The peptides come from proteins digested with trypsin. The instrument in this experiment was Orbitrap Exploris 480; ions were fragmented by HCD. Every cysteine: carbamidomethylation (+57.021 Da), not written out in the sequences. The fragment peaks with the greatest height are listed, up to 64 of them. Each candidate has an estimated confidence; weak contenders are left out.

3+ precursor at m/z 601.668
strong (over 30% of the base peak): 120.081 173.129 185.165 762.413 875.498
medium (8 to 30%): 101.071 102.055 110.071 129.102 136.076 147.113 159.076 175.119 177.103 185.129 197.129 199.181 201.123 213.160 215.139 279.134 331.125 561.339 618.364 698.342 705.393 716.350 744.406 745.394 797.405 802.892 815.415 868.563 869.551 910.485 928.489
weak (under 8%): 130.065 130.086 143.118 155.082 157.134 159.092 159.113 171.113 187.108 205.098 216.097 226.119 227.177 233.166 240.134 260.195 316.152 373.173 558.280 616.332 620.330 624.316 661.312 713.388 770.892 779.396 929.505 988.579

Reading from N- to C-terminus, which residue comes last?
Lysine (K).

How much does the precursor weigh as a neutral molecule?
In daltons, 1801.982, from (m/z − 1.00728) × 3.

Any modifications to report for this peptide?
No, there is none to report.

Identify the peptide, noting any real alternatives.
VLGTVDTEIIGSGPGFLK
How sure: secure, 99%

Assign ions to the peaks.
Imm-E 102.055 | Imm-F 120.081 | y1-H2O 129.102 | y1-NH3 130.086 | LG-CO internal 143.118 | y1 147.113 | GP internal 155.082 | GT internal 159.076 | LG internal 171.113 | TV-CO internal 173.129 | GF-CO internal 177.103 | a2 185.165 | II-CO internal 199.181 | TV internal 201.123 | GF internal 205.098 | b2 213.160 | II internal 227.177 | y2 260.195 | TVD internal 316.152 | GTVD internal 373.173 | y5 561.339 | y6 618.364 | y7 705.393 | y8-H2O 744.406 | y8-NH3 745.394 | y8 762.413 | b8-H2O 797.405 | b8 815.415 | y9 875.498 | b9-H2O 910.485 | y10 988.579

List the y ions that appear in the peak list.
y1, y2, y5, y6, y7, y8, y9 and y10.